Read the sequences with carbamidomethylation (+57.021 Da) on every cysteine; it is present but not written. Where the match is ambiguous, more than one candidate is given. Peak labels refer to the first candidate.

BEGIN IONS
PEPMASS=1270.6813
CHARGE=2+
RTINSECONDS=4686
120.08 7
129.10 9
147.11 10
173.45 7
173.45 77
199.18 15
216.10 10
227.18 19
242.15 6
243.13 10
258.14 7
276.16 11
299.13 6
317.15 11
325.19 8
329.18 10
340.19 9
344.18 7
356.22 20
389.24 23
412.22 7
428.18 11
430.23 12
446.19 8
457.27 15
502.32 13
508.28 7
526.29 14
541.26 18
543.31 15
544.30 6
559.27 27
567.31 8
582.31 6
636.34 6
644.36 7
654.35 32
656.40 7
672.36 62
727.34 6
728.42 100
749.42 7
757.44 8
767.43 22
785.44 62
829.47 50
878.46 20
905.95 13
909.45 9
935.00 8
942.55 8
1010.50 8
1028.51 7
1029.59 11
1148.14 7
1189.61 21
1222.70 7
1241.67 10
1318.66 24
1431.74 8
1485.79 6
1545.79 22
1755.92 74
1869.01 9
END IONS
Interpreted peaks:
* 147.11 = y1 +K
* 276.16 = y2 +E
* 389.24 = y3 +I
* 502.32 = y4 +I
* 728.42 = y6 +PE
* 829.47 = y7 +T
* 942.55 = y8 +I
* 1029.59 = y9 +S
* 1189.61 = y10 +C
* 1318.66 = y11 +E
* 1431.74 = y12 +L
* 1545.79 = y13 +N
* 1755.92 = y15 +PI
* 878.46 = y15 2+
* 1869.01 = y16 +L
* 935.00 = y16 2+
* 227.18 = b2 +II
* 356.22 = b3 +E
* 457.27 = b4 +T
* 544.30 = b5 +S
* 672.36 = b6 +Q
* 785.44 = b7 +L
* 1222.70 = b11
* 129.10 = y1-H2O
* 258.14 = y2-H2O
* 526.29 = b5-H2O
* 654.35 = b6-H2O
* 767.43 = b7-H2O
* 199.18 = a2
* 644.36 = a6
* 757.44 = a7
* 216.10 = internal SQ
* 242.15 = internal QL
* 243.13 = internal IE
* 299.13 = internal TSQ-H2O
* 317.15 = internal TSQ
* 325.19 = internal PIN
* 329.18 = internal SQL
* 340.19 = internal PEI
* 344.18 = internal IET
* 430.23 = internal TSQL
* 446.19 = internal ETSQ
* 567.31 = internal PINLE
* 582.31 = internal PEIIE
* 727.34 = internal PINLEC
Interpretation: IIETSQLPINLECSITPEIIEK [99%]
Modified residues: only the fixed ones; Mass error: +1.0 ppm; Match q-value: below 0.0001; Species: Sulfurospirillum multivorans; Measured neutral mass: 2539.348 Da

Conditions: The study's record names Sulfurospirillum multivorans and Sulfurospirillum cavolei NBRC 109482. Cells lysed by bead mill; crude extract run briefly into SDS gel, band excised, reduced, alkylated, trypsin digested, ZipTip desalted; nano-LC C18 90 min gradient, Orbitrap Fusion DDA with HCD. The sample: material: cells; extract: crude extract, short SDS gel cleanup. Digestion: trypsin. Data were collected with HCD fragmentation on Orbitrap Fusion.